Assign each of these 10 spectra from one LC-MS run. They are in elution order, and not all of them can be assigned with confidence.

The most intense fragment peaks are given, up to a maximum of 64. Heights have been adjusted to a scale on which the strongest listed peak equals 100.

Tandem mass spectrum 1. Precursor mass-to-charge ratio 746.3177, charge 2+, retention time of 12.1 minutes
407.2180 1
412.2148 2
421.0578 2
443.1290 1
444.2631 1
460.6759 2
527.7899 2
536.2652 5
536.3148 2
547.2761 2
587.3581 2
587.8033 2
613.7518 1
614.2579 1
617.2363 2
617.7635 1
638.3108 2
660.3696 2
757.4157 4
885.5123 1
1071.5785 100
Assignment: no confident match
Precursor neutral mass: 1490.621 Da

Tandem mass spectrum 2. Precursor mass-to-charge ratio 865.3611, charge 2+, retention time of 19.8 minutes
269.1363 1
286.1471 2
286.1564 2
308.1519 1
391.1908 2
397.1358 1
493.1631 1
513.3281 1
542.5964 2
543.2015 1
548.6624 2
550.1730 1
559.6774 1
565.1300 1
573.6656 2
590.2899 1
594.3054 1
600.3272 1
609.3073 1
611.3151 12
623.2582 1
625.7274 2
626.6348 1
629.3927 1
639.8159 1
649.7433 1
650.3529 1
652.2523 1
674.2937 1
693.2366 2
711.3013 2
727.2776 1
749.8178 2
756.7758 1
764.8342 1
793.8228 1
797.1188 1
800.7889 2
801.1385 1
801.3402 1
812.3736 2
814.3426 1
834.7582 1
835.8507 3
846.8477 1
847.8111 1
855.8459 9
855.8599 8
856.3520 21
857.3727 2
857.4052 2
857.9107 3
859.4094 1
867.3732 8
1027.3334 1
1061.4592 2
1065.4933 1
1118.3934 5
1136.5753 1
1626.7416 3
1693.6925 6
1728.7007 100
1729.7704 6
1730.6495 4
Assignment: not identified
Precursor neutral mass: 1728.708 Da

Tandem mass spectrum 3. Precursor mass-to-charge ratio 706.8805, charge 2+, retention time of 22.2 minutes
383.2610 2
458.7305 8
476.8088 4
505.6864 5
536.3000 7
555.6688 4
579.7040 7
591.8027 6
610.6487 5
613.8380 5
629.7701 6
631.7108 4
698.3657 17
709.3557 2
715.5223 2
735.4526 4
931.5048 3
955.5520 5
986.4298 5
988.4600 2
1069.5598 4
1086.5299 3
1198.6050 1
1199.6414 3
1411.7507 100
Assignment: TLENGYVRVYAK
Estimated confidence: favoured
Precursor neutral mass: 1411.746 Da
Identified fragments: 458.7305 (b8-NH3++), 698.3657 (precursor-NH3++), 735.4526 (y6), 955.5520 (y8), 1069.5598 (y9), 1198.6050 (y10)

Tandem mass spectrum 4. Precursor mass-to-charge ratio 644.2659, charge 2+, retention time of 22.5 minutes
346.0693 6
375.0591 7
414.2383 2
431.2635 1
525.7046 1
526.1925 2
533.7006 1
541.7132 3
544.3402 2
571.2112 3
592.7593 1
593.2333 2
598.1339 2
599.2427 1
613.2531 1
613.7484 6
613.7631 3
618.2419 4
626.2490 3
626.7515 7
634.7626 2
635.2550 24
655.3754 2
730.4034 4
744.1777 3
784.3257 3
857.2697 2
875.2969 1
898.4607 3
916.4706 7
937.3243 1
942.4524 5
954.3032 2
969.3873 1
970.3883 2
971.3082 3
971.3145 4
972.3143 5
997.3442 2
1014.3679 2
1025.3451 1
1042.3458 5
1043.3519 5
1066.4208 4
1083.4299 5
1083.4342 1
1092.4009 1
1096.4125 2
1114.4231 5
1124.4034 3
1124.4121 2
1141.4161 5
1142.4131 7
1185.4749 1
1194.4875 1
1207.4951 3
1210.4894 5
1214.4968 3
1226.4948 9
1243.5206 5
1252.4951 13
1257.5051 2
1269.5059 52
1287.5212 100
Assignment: no reliable match
Precursor neutral mass: 1286.517 Da

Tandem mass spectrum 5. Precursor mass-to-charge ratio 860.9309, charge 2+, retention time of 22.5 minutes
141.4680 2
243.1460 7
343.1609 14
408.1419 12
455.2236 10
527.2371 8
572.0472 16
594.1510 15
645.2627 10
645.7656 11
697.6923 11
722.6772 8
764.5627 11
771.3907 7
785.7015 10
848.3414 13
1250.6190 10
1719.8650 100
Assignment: NKIDTQALNGVNYDR
Estimated confidence: uncertain
Precursor neutral mass: 1719.847 Da
Identified fragments: 243.1460 (b2), 771.3907 (b7), 1250.6190 (y11)

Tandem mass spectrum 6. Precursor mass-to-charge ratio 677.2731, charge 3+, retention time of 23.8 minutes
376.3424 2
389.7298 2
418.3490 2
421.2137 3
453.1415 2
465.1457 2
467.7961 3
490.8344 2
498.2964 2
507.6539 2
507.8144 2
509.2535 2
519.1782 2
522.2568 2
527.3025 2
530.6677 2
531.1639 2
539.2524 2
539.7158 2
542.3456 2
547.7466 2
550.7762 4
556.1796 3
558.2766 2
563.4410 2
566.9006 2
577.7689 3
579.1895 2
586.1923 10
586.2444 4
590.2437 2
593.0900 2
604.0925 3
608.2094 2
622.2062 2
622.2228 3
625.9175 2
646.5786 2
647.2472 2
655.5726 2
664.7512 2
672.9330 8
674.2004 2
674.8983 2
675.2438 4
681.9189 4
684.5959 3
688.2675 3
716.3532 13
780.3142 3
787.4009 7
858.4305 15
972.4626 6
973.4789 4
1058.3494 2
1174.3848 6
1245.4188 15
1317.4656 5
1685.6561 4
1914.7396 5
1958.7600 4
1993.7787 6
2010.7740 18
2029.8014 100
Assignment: unassigned
Precursor neutral mass: 2028.797 Da

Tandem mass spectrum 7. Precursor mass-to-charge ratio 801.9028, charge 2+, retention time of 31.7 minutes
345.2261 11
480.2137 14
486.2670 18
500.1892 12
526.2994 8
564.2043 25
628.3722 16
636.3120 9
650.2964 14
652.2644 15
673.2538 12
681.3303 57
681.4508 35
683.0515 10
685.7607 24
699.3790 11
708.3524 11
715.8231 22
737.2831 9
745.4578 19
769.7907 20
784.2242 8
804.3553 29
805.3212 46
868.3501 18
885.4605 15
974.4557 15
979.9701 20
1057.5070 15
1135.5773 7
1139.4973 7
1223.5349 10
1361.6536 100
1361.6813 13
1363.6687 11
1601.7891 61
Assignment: not identified
Precursor neutral mass: 1601.791 Da

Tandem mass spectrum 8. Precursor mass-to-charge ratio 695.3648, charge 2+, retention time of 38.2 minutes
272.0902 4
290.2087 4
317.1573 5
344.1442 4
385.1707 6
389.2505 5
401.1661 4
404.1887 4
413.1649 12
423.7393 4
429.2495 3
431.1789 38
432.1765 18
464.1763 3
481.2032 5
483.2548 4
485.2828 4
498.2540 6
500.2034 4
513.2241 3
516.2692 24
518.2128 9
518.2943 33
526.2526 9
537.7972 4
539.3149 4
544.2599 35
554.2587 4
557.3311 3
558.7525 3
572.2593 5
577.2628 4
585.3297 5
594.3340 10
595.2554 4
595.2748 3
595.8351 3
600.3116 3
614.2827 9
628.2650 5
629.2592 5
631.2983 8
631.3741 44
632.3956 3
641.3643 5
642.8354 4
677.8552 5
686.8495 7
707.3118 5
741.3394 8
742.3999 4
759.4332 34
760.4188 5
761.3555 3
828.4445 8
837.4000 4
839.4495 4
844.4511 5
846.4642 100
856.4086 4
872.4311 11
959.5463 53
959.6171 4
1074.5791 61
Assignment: no reliable match
Precursor neutral mass: 1388.715 Da

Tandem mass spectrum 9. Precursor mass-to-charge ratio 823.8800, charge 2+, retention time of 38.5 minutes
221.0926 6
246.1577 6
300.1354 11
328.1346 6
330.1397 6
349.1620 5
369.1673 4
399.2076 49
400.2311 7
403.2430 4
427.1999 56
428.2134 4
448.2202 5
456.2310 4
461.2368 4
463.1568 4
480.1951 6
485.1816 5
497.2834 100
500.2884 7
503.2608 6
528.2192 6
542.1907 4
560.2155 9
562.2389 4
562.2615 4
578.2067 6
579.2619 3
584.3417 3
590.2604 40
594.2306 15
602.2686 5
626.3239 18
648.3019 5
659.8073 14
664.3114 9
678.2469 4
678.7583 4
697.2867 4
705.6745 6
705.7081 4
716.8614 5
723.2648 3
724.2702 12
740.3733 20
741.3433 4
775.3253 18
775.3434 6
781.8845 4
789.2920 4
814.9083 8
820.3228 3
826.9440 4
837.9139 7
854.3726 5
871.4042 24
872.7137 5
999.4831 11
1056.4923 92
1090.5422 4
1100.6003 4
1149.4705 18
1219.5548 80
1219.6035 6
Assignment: no confident match
Precursor neutral mass: 1645.745 Da

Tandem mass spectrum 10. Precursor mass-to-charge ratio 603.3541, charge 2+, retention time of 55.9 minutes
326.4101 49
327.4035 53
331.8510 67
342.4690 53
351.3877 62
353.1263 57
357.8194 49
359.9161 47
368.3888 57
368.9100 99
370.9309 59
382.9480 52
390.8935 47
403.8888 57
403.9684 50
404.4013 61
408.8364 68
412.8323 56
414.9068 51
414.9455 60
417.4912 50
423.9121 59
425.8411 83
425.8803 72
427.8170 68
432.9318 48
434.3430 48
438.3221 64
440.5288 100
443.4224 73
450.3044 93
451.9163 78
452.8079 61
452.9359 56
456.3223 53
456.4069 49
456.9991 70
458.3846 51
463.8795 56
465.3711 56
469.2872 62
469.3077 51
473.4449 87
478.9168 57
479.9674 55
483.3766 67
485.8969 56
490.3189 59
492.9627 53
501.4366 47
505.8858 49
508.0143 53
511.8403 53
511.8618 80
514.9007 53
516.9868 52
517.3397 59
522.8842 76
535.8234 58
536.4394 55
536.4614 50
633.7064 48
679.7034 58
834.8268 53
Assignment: no confident match
Precursor neutral mass: 1204.694 Da

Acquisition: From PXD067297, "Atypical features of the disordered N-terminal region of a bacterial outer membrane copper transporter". Source organism: Caulobacter vibrioides NA1000. Recorded for this sample: strain: NA1000; medium: PYE. Digested with trypsin. Recorded on timsTOF Pro.